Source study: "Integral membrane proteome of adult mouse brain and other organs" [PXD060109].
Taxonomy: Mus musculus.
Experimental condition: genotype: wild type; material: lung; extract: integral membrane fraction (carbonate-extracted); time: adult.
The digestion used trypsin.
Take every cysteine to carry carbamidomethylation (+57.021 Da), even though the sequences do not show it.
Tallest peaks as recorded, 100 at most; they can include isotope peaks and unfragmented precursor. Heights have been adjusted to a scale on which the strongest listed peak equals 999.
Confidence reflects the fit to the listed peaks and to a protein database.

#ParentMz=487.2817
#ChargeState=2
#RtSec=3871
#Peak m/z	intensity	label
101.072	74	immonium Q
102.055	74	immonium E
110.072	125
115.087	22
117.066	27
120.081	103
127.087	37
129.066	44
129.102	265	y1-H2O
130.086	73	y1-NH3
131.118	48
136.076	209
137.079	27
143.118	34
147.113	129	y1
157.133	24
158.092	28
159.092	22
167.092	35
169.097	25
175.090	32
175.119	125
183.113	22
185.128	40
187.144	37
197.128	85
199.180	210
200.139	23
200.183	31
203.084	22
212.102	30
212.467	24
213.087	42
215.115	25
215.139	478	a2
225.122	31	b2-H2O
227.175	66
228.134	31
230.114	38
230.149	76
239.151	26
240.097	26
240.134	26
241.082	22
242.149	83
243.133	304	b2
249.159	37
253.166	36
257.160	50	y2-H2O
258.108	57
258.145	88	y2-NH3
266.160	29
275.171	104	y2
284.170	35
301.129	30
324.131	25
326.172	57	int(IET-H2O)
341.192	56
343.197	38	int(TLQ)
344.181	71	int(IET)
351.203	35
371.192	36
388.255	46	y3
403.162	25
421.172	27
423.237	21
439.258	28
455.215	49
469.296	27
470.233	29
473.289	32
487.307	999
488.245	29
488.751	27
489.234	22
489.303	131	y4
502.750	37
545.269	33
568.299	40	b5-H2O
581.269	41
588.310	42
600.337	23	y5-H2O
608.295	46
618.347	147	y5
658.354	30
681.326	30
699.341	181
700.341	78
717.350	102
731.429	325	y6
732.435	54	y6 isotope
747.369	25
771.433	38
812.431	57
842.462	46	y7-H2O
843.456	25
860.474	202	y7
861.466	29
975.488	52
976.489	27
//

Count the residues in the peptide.
Peptide length = 8 residues.

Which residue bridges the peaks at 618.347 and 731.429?
They sit 113.082 apart, and that matches leucine or isoleucine (L/I) (residue mass 113.084).

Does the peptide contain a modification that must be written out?
No.

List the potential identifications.
IEIETLQK - 99%
Looks chimeric with: ILQEYITQEGHK, charge 3, m/z 486.92; its peaks: 227.175 (b2) | 284.170 (y2) | 341.192 (y3) | 470.233 (y4) | 699.341 (y6) | 812.431 (y7) | 861.466 (b7) | 975.488 (y8)